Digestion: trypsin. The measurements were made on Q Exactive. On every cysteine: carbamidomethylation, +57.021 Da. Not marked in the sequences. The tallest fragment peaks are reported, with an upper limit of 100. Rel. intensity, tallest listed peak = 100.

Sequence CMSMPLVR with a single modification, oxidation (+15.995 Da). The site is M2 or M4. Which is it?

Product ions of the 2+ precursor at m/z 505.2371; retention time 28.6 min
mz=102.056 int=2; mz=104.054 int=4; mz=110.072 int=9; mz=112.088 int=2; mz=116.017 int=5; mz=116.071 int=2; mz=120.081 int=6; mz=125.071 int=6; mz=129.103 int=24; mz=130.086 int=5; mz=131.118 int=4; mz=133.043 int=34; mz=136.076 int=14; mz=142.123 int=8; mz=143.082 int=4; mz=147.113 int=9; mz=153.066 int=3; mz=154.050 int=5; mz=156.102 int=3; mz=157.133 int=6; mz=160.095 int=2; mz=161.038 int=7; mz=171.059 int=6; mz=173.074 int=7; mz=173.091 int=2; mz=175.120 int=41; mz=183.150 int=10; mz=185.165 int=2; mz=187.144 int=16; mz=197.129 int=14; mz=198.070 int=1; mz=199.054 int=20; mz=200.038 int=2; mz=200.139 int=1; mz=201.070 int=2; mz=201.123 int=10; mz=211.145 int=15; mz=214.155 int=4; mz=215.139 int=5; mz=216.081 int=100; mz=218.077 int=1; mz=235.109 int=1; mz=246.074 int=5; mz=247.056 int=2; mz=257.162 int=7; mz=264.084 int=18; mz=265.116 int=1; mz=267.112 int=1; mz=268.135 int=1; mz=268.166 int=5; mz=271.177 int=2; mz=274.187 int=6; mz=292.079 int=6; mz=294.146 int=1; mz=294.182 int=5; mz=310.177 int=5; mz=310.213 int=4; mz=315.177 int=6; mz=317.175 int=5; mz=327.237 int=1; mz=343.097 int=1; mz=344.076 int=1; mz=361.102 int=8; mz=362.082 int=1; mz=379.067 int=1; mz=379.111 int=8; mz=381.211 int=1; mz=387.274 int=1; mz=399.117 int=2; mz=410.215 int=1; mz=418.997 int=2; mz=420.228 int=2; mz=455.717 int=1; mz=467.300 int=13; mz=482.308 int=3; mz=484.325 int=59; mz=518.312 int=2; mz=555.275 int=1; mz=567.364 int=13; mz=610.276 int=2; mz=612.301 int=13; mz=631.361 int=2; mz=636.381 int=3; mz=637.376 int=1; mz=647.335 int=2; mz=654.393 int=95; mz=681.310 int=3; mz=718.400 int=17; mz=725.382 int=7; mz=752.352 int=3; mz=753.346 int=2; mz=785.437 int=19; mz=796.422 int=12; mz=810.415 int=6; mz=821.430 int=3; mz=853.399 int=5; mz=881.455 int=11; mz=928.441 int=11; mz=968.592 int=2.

M4 carries the modification: CMSM(+15.99)PLVR. Judged by b2 at 292.079, b3 at 379.111 and y6 at 718.400, the fit is to M4 and not to M2.

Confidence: 99%
Annotated peaks: y1 (175.120), y2 (274.187), y3 (387.274), y4 (484.325), y5 (631.361), y6 (718.400), b2 (292.079), b3 (379.111), y2-NH3 (257.162), y4-NH3 (467.300), y5-CH4SO (567.364), y6-CH4SO (654.393), y7-CH4SO (785.437), b3-H2O (361.102), a1 (133.043), a2 (264.084), internal PLV (310.213), imm. M (104.054), imm. R-NH3 (112.088)
Likely also present: ITAIGGSTYK, 2+, precursor 505.78. Ions: y1 (147.113), b2 (215.139), y2 (310.177), y5 (555.275), y6 (612.301), y7 (725.382), y8 (796.422)